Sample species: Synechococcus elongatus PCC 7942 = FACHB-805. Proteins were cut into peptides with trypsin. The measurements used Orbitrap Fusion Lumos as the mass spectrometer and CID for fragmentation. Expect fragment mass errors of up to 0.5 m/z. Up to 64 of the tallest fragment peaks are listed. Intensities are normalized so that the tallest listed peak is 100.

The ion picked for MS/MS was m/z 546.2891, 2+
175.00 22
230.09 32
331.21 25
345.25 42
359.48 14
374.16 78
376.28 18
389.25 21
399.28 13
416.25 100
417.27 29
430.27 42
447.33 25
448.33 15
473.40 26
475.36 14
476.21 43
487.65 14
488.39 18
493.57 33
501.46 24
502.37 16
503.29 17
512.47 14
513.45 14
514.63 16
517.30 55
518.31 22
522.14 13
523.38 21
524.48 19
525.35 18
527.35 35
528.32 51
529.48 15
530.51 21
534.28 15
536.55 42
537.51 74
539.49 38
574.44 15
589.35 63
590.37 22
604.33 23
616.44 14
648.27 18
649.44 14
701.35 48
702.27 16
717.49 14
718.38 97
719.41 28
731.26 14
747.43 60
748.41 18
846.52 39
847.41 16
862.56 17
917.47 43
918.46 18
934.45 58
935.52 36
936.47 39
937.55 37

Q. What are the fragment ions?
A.
175.00	y1
345.25	b1
374.16	y3
476.21	b2
503.29	y4
537.51	precursor-H2O²⁺
589.35	b3
590.37	b3 13C
616.44	y5
718.38	b4
719.41	b4 13C
747.43	y6
748.41	y6 13C
846.52	b5
847.41	b5 13C
917.47	b6
918.46	b6 13C

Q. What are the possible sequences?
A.
- [+229.1629]-DMLEQAR: near certain, 99%

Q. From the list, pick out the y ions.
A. y1, y3, y4, y5 and y6.

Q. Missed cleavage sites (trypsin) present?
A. Missed sites: 0.